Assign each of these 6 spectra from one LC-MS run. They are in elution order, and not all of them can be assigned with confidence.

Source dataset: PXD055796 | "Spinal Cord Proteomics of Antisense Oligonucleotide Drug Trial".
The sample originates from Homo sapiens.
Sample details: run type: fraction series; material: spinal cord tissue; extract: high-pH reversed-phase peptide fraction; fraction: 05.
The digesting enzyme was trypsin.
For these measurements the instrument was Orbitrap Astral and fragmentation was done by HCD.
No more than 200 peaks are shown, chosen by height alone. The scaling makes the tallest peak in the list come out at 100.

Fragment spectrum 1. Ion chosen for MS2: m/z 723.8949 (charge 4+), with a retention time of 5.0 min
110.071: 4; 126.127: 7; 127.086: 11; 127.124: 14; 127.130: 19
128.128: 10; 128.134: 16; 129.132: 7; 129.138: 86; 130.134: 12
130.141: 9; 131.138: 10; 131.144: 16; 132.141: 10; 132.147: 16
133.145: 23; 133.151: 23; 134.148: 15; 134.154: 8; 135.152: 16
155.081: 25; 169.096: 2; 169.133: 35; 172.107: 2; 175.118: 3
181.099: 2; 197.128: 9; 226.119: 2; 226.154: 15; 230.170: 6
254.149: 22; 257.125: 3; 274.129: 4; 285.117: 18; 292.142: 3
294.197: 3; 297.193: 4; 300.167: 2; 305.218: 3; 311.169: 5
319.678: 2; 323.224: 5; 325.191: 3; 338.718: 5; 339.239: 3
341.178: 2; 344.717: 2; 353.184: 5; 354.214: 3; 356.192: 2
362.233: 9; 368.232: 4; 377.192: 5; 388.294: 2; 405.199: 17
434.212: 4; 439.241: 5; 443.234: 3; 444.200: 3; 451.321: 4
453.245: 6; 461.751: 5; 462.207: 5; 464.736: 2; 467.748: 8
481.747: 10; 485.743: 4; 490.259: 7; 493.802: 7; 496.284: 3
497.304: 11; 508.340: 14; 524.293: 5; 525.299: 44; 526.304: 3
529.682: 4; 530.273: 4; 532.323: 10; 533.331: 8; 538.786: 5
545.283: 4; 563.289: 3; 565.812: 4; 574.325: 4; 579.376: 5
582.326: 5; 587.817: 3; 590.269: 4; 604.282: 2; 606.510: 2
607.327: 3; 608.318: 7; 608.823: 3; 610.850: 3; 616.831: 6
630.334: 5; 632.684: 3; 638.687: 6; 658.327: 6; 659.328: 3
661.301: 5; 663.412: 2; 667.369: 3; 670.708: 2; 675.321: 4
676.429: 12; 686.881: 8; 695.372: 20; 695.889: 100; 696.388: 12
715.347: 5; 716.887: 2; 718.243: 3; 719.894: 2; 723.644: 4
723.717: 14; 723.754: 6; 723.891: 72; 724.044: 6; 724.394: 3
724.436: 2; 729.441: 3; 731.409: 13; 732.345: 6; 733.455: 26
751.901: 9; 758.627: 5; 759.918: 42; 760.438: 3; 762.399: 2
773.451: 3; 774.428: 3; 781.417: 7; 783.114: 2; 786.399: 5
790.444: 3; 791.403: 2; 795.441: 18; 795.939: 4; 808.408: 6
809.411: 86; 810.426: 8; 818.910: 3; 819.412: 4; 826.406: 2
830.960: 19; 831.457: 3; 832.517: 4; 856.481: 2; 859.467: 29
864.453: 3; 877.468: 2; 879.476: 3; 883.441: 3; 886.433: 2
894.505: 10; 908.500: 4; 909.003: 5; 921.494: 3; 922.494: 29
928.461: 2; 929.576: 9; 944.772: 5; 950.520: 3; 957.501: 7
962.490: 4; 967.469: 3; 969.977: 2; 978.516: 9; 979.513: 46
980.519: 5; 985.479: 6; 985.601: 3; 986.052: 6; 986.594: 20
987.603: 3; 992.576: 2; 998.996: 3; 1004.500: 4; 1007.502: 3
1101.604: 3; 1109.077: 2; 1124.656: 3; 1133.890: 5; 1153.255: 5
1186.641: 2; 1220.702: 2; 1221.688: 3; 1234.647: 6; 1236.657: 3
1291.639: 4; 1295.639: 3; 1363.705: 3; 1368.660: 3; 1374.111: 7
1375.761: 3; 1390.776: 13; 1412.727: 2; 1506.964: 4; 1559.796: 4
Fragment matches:
- y1 +K(tmtpro), 451.321
- y2 +G, 508.340
- y3 +A, 579.376
- y4 +P, 676.429
- y4++, 338.718
- y5 +G, 733.455
- y6 +V, 832.517
- y7 +P, 929.576
- y8 +G, 986.594
- y8++, 493.802
- y10 +PH, 1220.702
- y10++, 610.850
- y12 +P(ox)G, 1390.776
- y12++, 695.889
- y13++ +A, 731.409
- y14++ +G, 759.918
- y15++ +A, 795.441
- y16++ +A, 830.960
- y17++ +G, 859.467
- y18++ +V, 909.003
- y19+++ +P, 638.687
- y20++ +G, 986.052
- b1 +(tmtpro)-G, 362.233
- b2 +Y, 525.299
- b4 +P(ox)G, 695.372
- b5 +N, 809.411
- b6 +I, 922.494
- b7 +G, 979.513
- b22++, 1109.077
- b5-H2O, 791.403
- b7-NH3, 962.490
- a2, 497.304
- a4, 667.369
- a5, 781.417
- a6, 894.505
- precursor++++, 723.891
- int GP-CO, 127.086
- int GP, 155.081
- int PA, 169.096
- int PV-CO, 169.133
- int PV, 197.128
- int GPA, 226.119
- int GPV, 254.149
- int GAAG, 257.125
- int P(ox)GN, 285.117
- int GPH, 292.142
- int GPVG, 311.169
- int PVGAAG, 453.245
- int P(ox)GPHG, 462.207
- int PHGPVG, 545.283
- imm. H, 110.071
- reporter ion, 126.127
- reporter ion, 127.124
- reporter ion, 127.130
- reporter ion, 128.128
- reporter ion, 128.134
- reporter ion, 129.132
- reporter ion, 129.138
- reporter ion, 130.134
- reporter ion, 130.141
- reporter ion, 131.138
- reporter ion, 131.144
- reporter ion, 132.141
- reporter ion, 132.147
- reporter ion, 133.145
- reporter ion, 133.151
- reporter ion, 134.148
- reporter ion, 134.154
- reporter ion, 135.152
- b2 M+1, 526.304
- y12++ M+1, 696.388
- y15++ M+1, 795.939
- y16++ M+1, 831.457
- b7 M+1, 980.519
- y8 M+1, 987.603
Sequences that fit:
1. (tmtpro)-GYP(ox)GNIGPVGAAGAP(ox)GPHGPVGPAGK(tmtpro): leaning
Neutral mass: 2891.550 Da

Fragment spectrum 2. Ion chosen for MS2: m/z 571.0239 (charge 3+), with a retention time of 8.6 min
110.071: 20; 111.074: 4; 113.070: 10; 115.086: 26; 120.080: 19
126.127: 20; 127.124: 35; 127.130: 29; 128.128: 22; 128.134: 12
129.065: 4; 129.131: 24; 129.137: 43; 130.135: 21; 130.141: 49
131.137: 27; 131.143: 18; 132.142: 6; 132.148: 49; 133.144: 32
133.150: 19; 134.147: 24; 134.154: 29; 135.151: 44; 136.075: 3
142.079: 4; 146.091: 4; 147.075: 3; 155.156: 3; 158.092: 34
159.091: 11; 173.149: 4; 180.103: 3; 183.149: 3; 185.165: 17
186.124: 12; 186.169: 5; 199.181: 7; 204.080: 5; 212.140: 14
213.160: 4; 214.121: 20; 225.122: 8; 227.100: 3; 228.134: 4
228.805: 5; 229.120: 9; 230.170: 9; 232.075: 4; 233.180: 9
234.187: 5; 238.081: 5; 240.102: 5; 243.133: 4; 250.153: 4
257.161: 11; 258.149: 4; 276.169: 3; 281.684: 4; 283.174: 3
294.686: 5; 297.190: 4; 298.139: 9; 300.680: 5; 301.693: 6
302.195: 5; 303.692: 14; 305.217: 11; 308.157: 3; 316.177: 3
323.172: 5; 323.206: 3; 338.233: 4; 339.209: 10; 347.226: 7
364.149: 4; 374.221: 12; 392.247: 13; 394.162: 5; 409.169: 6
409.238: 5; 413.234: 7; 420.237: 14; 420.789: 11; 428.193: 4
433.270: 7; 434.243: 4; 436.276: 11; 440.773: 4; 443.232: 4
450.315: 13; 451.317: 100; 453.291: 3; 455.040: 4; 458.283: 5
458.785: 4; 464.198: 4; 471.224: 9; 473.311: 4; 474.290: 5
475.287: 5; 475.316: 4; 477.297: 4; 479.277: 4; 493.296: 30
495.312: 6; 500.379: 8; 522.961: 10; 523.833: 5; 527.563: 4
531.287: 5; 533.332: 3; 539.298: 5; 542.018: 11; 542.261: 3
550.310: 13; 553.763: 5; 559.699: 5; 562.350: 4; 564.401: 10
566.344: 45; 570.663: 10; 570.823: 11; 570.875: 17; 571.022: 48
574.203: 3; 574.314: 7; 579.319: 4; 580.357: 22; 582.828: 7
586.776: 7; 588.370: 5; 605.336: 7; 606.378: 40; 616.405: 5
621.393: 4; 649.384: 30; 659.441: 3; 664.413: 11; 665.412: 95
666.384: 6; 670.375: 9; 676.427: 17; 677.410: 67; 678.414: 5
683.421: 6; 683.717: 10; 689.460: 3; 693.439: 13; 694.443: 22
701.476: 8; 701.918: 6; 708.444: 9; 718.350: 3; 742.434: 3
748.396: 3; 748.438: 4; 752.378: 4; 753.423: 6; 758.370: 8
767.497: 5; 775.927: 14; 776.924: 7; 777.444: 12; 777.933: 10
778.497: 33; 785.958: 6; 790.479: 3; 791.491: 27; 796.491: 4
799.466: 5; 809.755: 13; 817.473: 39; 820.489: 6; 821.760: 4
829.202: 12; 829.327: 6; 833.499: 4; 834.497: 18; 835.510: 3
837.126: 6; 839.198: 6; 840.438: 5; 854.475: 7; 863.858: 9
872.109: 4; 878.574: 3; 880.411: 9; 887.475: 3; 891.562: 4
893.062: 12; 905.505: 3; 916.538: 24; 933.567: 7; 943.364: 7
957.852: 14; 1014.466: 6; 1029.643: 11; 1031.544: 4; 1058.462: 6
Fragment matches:
- y1 +K(tmtpro), 451.317
- y2 +D, 566.344
- y3 +V, 665.412
- y4 +I, 778.497
- b1 +(tmtpro)-S, 392.247
- b2 +T, 493.296
- b3 +L, 606.378
- b4 +A, 677.410
- b5 +R(cit), 834.497
- b6 +V, 933.567
- b7++ +I, 523.833
- b2-H2O, 475.287
- b3-H2O, 588.370
- b5-NH3, 817.473
- b5-NH3++, 409.238
- b6-NH3, 916.538
- b6-H2O++, 458.283
- precursor+++, 571.022
- reporter ion, 126.127
- reporter ion, 127.124
- reporter ion, 127.130
- reporter ion, 128.128
- reporter ion, 128.134
- reporter ion, 129.131
- reporter ion, 129.137
- reporter ion, 130.135
- reporter ion, 130.141
- reporter ion, 131.137
- reporter ion, 131.143
- reporter ion, 132.142
- reporter ion, 132.148
- reporter ion, 133.144
- reporter ion, 133.150
- reporter ion, 134.147
- reporter ion, 134.154
- reporter ion, 135.151
- b6-H2O++ M+1, 458.785
- b4 M+1, 678.414
Sequences that fit:
1. (tmtpro)-STLAR(cit)VIVDK(tmtpro): fairly confident
Chemical formula: C64[13C]14H137N15[15N]4O22 | Precursor error: -2.2 ppm | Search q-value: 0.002 | Neutral mass: 1710.050 Da

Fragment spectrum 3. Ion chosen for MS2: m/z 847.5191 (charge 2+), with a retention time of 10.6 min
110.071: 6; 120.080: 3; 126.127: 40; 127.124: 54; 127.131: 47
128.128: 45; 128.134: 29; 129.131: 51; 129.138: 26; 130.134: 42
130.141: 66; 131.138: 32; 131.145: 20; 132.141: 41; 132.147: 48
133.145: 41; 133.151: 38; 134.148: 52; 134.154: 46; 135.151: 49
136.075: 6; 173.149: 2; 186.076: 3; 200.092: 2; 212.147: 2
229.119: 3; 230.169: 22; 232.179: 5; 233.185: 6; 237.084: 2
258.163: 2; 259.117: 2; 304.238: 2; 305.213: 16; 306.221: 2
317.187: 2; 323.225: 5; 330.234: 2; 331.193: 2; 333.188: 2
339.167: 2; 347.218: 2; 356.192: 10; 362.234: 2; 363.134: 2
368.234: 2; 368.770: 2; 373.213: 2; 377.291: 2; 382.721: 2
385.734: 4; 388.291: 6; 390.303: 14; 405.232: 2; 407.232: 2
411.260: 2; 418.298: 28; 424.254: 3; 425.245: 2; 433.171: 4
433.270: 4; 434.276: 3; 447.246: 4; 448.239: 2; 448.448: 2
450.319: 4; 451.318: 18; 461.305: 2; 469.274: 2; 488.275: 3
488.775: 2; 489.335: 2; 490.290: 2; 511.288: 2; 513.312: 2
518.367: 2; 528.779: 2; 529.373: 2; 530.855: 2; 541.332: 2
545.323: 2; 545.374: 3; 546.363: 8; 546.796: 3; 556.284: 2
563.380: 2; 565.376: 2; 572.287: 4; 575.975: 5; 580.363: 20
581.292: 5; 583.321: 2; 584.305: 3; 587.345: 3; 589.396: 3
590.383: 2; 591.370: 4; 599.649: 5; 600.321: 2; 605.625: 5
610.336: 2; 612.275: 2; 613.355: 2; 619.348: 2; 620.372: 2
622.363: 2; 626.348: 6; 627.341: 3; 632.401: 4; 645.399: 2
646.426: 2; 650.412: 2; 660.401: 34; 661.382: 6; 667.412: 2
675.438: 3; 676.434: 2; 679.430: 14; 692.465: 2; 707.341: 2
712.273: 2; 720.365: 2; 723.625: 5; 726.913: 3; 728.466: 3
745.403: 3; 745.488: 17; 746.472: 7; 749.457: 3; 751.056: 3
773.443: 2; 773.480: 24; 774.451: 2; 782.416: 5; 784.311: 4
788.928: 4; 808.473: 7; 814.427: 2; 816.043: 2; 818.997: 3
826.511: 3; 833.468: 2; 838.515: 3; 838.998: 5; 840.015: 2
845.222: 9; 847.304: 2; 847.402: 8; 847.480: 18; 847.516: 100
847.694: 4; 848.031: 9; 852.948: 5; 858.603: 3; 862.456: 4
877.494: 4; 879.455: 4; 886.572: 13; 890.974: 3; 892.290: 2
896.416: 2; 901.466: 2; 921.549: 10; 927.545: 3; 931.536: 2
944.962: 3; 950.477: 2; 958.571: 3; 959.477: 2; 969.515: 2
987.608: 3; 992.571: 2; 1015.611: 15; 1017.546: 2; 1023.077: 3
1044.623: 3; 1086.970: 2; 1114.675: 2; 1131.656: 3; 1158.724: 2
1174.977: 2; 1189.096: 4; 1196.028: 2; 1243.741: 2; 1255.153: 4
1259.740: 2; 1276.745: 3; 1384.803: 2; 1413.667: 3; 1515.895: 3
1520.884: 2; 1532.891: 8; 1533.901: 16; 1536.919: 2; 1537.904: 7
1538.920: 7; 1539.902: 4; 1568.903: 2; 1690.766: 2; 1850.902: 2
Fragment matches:
- y1 +K(tmtpro), 451.318
- y2 +E, 580.363
- y3 +V, 679.430
- y4 +E, 808.473
- y5 +L, 921.549
- y8 +QNI, 1276.745
- b1 +(tmtpro)-L, 418.298
- b2 +Q, 546.363
- b3 +N, 660.401
- b4 +I, 773.480
- b5 +L, 886.572
- b6 +E, 1015.611
- b7 +V, 1114.675
- y7-NH3, 1131.656
- a1, 390.303
- a2, 518.367
- a3, 632.401
- a4, 745.488
- precursor-H2O++, 838.515
- precursor-NH3++, 838.998
- precursor++, 847.516
- int QNI, 356.192
- int QNIL, 469.274
- whole tag, 305.213
- reporter ion, 126.127
- reporter ion, 127.124
- reporter ion, 127.131
- reporter ion, 128.128
- reporter ion, 128.134
- reporter ion, 129.131
- reporter ion, 129.138
- reporter ion, 130.134
- reporter ion, 130.141
- reporter ion, 131.138
- reporter ion, 131.145
- reporter ion, 132.141
- reporter ion, 132.147
- reporter ion, 133.145
- reporter ion, 133.151
- reporter ion, 134.148
- reporter ion, 134.154
- reporter ion, 135.151
Sequences that fit:
1. (tmtpro)-LQNILEVEK(tmtpro): confident
Chemical formula: C64[13C]14H134N14[15N]4O22 | Precursor error: -2.0 ppm | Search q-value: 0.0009 | Neutral mass: 1693.024 Da

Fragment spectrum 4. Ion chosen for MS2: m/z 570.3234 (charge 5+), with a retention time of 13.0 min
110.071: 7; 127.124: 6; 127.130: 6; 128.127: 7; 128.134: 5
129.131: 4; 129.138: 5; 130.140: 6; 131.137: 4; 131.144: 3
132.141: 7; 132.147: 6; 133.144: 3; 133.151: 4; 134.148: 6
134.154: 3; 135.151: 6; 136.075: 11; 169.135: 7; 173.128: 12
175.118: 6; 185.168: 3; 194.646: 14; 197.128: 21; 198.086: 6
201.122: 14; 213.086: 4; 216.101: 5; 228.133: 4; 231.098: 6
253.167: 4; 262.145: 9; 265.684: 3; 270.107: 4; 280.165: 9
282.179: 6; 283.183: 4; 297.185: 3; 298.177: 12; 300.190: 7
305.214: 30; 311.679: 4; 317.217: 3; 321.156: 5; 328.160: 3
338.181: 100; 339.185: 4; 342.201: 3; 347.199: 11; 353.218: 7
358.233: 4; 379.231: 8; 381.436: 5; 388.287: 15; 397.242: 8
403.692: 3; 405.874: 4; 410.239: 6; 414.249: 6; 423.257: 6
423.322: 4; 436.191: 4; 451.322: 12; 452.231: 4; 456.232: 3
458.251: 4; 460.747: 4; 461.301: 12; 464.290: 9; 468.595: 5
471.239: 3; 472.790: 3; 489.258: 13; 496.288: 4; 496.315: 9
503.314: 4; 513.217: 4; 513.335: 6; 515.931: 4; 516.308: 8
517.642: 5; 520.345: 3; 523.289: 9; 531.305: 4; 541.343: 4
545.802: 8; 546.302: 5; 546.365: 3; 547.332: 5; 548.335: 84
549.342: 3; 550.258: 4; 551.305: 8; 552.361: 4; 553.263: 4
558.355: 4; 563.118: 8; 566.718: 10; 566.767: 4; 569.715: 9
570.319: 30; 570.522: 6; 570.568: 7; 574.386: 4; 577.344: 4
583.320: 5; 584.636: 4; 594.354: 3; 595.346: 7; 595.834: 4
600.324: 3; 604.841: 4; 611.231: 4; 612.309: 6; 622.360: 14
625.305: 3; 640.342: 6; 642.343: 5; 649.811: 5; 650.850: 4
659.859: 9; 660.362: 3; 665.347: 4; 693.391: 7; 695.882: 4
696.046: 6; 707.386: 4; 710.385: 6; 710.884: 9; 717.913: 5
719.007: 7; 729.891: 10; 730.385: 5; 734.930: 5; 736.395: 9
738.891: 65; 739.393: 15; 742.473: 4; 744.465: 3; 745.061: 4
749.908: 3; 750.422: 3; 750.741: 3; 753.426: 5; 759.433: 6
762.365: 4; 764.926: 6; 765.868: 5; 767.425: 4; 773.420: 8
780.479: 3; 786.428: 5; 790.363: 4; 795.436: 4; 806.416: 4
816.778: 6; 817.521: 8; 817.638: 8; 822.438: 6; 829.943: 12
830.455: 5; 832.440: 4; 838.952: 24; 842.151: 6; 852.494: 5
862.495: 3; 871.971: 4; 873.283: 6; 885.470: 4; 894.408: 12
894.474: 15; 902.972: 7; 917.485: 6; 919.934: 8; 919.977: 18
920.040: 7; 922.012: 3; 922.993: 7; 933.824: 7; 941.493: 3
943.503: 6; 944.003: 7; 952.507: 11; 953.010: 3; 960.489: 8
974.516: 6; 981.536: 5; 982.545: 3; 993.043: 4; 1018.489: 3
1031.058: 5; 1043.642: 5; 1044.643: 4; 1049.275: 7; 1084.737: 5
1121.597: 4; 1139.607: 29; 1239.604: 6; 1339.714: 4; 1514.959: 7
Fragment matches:
- y1 +R, 175.118
- y2 +Y, 338.181
- y4 +PD, 550.258
- y7++ +TLR, 460.747
- y8++ +G, 489.258
- y9++ +I, 545.802
- y10++ +V, 595.346
- y11++ +E, 659.859
- y12++ +T, 710.385
- y13++ +G, 738.891
- y14++ +I, 795.436
- y15++ +S, 838.952
- y16++ +Q, 902.972
- y17++ +V, 952.507
- y21+++, 767.425
- b2 +DK(tmtpro), 548.335
- b4 +PV, 744.465
- b5++ +T, 423.257
- b6++ +V, 472.790
- b7 +V, 1043.642
- y2-NH3, 321.156
- y7-NH3++, 452.231
- y8-NH3, 960.489
- y11-H2O++, 650.850
- y13-H2O++, 729.891
- y14-H2O++, 786.428
- y15-H2O++, 829.943
- y16-NH3++, 894.474
- y17-H2O++, 943.503
- y18-H2O++, 993.043
- b2-NH3, 531.305
- b5-H2O++, 414.249
- b8-H2O++, 577.344
- a2, 520.345
- precursor-H2O^5, 566.718
- precursor^5, 570.319
- int PV-CO, 169.135
- int VT-CO, 173.128
- int PV, 197.128
- int VT, 201.122
- int PD, 213.086
- int VQ, 228.133
- int TE, 231.098
- int PVT-H2O, 280.165
- int VTV-H2O, 282.179
- int PVT, 298.177
- int VTV, 300.190
- int EVI, 342.201
- int PVTV, 397.242
- int PVTVV, 496.315
- imm. Y, 136.075
- whole tag, 305.214
- reporter ion, 127.124
- reporter ion, 127.130
- reporter ion, 128.127
- reporter ion, 128.134
- reporter ion, 129.131
- reporter ion, 129.138
- reporter ion, 130.140
- reporter ion, 131.137
- reporter ion, 131.144
- reporter ion, 132.141
- reporter ion, 132.147
- reporter ion, 133.144
- reporter ion, 133.151
- reporter ion, 134.148
- reporter ion, 134.154
- reporter ion, 135.151
- y2 M+1, 339.185
- y9++ M+1, 546.302
- b2 M+1, 549.342
- precursor^5 M+1, 570.522
- y11++ M+1, 660.362
- y12++ M+1, 710.884
- y13++ M+1, 739.393
- y17-H2O++ M+1, 944.003
- y17++ M+1, 953.010
- b7 M+1, 1044.643
Sequences that fit:
1. DK(tmtpro)PVTVVQSIGTEVIGTLRPDYR: confident
Chemical formula: C120[13C]7H212N32[15N]2O39 | Precursor error: -0.7 ppm | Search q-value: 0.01 | Neutral mass: 2846.581 Da

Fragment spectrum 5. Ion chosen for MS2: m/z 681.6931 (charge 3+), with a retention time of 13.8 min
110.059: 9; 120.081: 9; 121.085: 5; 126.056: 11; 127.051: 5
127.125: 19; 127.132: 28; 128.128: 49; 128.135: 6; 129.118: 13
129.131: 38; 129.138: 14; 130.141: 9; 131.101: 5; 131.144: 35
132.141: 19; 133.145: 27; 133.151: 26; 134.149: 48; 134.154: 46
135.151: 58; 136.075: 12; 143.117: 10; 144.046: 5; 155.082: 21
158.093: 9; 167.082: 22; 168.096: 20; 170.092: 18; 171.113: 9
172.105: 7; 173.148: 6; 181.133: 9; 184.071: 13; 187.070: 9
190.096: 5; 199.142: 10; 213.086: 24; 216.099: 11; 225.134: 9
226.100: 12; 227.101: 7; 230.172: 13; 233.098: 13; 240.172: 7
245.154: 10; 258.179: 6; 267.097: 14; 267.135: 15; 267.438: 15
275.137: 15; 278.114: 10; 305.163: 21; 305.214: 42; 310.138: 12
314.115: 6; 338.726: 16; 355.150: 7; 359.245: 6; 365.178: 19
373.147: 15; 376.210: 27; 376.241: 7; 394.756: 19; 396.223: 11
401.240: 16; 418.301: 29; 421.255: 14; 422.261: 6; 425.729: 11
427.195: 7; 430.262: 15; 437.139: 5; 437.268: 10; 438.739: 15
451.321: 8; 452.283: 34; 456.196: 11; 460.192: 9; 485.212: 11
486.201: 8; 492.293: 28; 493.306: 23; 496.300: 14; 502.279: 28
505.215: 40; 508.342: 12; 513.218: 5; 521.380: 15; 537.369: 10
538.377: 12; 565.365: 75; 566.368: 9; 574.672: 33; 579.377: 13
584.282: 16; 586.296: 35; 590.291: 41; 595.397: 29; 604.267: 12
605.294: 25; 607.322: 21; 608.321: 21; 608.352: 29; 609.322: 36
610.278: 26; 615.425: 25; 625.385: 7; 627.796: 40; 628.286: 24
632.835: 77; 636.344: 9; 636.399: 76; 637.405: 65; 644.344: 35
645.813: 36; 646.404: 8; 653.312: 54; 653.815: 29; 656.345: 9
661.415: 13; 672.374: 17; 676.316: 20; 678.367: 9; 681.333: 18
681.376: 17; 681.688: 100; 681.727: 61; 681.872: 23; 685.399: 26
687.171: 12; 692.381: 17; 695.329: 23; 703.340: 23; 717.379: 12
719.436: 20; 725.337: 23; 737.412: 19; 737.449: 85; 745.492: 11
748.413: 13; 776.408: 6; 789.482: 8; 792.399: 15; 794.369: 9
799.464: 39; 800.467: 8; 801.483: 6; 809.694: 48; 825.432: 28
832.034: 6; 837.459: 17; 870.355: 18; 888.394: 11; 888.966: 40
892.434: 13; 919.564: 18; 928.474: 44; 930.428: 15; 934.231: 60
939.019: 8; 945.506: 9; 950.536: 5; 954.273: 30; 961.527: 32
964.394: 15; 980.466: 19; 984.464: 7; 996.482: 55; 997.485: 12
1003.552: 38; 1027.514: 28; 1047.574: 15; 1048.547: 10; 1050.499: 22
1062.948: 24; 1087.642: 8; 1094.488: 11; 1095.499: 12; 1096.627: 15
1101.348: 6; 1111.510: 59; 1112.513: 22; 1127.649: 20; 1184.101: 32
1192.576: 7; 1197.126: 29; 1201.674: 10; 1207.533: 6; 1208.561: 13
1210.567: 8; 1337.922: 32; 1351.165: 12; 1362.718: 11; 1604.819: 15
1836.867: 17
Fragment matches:
- y3 +VFR, 421.255
- y4 +A, 492.293
- y5 +D, 607.322
- y6 +A, 678.367
- y7 +F, 825.432
- y9 +GN, 996.482
- y10 +N(deam), 1111.510
- y11 +P, 1208.561
- y12++ +P, 653.312
- b1 +(tmtpro)-F, 452.283
- b2 +L, 565.365
- b3 +A, 636.399
- b4 +T, 737.449
- y1-NH3, 158.093
- y2-NH3, 305.163
- y5-NH3, 590.291
- y10-NH3, 1094.488
- y13-NH3++, 695.329
- b4-H2O, 719.436
- a2, 537.369
- int PPN(deam), 310.138
- imm. F, 120.081
- whole tag, 305.214
- reporter ion, 127.125
- reporter ion, 127.132
- reporter ion, 128.128
- reporter ion, 128.135
- reporter ion, 129.131
- reporter ion, 129.138
- reporter ion, 130.141
- reporter ion, 131.144
- reporter ion, 132.141
- reporter ion, 133.145
- reporter ion, 133.151
- reporter ion, 134.149
- reporter ion, 134.154
- reporter ion, 135.151
- y3 M+1, 422.261
- a2 M+1, 538.377
- b2 M+1, 566.368
- y5 M+1, 608.321
- b3 M+1, 637.405
- y12++ M+1, 653.815
- y9 M+1, 997.485
- y10-NH3 M+1, 1095.499
- y10 M+1, 1112.513
Sequences that fit:
1. (tmtpro)-FLATPPN(deam)GNFADAVFR picked at isotope +1: fairly confident
Chemical formula: C89[13C]7H141N21[15N]2O26 | Neutral mass: 2042.057 Da (M+1 peak)

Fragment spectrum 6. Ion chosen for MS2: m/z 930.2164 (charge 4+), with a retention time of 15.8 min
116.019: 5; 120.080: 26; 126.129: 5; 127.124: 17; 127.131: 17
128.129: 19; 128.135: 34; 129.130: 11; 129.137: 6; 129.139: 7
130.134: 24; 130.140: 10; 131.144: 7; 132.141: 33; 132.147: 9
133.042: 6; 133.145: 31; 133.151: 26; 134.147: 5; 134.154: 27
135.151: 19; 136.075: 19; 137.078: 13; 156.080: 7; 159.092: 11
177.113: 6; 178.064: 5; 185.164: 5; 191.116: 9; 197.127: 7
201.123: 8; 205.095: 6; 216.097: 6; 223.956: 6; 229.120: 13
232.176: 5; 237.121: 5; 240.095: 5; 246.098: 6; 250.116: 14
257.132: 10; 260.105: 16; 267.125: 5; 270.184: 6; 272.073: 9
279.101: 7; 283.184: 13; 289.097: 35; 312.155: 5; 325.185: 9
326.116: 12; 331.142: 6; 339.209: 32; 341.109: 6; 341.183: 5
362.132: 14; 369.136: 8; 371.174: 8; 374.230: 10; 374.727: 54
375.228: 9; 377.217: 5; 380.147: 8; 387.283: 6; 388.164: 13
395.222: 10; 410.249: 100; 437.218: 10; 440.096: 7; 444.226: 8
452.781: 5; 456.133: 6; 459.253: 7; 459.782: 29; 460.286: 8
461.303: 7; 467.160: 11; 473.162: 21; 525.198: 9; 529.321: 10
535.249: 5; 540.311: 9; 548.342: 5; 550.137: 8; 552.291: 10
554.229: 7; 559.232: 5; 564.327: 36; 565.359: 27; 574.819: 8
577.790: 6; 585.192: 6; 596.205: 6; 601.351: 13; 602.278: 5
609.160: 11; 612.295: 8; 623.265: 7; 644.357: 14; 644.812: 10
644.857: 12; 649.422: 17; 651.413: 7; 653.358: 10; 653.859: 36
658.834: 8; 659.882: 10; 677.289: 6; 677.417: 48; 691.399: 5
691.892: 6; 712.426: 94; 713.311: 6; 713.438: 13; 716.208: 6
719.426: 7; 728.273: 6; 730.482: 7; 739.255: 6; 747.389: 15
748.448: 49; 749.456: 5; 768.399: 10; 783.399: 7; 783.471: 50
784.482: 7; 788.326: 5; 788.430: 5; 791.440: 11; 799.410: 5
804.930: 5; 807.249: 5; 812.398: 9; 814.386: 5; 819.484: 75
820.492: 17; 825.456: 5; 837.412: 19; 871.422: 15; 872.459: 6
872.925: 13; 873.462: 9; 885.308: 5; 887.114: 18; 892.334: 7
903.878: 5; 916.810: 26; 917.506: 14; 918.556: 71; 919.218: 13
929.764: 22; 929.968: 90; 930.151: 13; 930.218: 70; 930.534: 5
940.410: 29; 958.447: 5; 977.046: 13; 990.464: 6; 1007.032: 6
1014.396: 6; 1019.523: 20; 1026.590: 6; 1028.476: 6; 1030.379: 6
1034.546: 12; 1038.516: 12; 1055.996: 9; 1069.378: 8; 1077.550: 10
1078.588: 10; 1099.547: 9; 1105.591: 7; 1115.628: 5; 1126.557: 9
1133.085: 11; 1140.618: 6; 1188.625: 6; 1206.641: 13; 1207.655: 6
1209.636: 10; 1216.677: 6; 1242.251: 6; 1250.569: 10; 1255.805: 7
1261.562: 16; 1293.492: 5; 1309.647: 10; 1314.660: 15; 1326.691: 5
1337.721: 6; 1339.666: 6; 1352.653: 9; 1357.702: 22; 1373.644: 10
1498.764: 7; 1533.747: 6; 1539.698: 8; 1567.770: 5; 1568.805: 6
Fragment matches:
- y2 +NK(tmtpro), 565.359
- y2++, 283.184
- y3 +F, 712.426
- y4 +A, 783.471
- y7 +DEL, 1140.618
- y11, 1568.805
- y15++, 1055.996
- b3 +(tmtpro)-STA, 564.327
- b4 +L, 677.417
- b5 +A, 748.448
- b6 +A, 819.484
- b7 +V, 918.556
- b8 +C(cam), 1078.588
- b9 +Q, 1206.641
- y2-NH3, 548.342
- y9-NH3, 1352.653
- b9-H2O, 1188.625
- a4, 649.422
- precursor++++, 929.968
- int AVC(cam), 331.142
- int VC(cam)Q, 388.164
- int GMYD, 467.160
- int QNDD, 473.162
- imm. F, 120.080
- imm. C(cam), 133.042
- imm. Y, 136.075
- reporter ion, 126.129
- reporter ion, 127.124
- reporter ion, 127.131
- reporter ion, 128.129
- reporter ion, 128.135
- reporter ion, 129.130
- reporter ion, 129.137
- reporter ion, 129.139
- reporter ion, 130.134
- reporter ion, 130.140
- reporter ion, 131.144
- reporter ion, 132.141
- reporter ion, 132.147
- reporter ion, 133.145
- reporter ion, 133.151
- reporter ion, 134.147
- reporter ion, 134.154
- reporter ion, 135.151
- b5 M+1, 749.456
- b6 M+1, 820.492
- precursor++++ M+1, 930.218
Sequences that fit:
1. (tmtpro)-STALAAVC(cam)QVIGMYDYTAQNDDELAFNK(tmtpro) picked at isotope +1: fairly confident
Chemical formula: C150[13C]14H256N36[15N]4O53S2 | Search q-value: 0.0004 | Neutral mass: 3716.836 Da (M+1 peak)